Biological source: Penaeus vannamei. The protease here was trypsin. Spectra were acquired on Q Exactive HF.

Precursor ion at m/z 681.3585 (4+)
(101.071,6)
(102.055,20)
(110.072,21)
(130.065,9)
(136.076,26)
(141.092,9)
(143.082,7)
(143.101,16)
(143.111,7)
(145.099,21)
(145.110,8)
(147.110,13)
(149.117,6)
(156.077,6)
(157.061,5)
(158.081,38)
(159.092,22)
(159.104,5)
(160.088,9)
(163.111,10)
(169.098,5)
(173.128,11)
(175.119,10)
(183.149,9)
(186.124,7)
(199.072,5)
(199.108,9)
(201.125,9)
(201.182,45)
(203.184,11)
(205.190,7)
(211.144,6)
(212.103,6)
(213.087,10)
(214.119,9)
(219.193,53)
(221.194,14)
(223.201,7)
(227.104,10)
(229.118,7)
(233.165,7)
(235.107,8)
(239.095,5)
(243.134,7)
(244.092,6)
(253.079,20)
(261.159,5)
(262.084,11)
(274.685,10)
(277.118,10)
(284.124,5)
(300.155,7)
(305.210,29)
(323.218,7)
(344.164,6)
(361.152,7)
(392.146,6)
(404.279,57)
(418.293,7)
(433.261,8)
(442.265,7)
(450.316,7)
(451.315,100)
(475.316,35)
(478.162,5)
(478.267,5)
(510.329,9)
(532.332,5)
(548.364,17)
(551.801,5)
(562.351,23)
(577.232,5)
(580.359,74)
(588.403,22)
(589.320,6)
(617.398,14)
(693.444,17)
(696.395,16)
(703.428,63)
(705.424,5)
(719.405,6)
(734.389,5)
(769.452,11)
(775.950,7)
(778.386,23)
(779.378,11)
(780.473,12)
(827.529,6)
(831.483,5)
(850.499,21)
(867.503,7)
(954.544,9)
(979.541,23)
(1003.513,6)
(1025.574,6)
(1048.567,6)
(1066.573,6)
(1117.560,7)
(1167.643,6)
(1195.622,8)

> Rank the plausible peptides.
[+304.2054]-VALDFESEM[+15.9949]NVAAASSSLEK[+304.2054]
Probability correct: 99%

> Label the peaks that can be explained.
451.315 is y1; 580.359 is y2; 703.428 is b4; 404.279 is b1; 475.316 is b2; 305.210 is cleaved tag; 979.541 is b6; 562.351 is y2-H2O; 588.403 is b3; 850.499 is b5; 102.055 is immonium E; 693.444 is y3; 780.473 is y4; 954.544 is y6; 214.119 is int. AAA; 1195.622 is b8; 300.155 is int. ALD; 867.503 is y5; 361.152 is int. M[+15.9949]NV; 1048.567 is b7-H2O; 1025.574 is y7; 1066.573 is b7; 392.146 is int. DFE; 1167.643 is y9; 478.162 is int. SEM[+15.9949]N

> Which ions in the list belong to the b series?
b1, b2, b3, b4, b5, b6, b7 and b8.

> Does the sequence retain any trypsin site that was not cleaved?
Zero.

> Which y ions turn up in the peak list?
y1, y2, y3, y4, y5, y6, y7 and y9.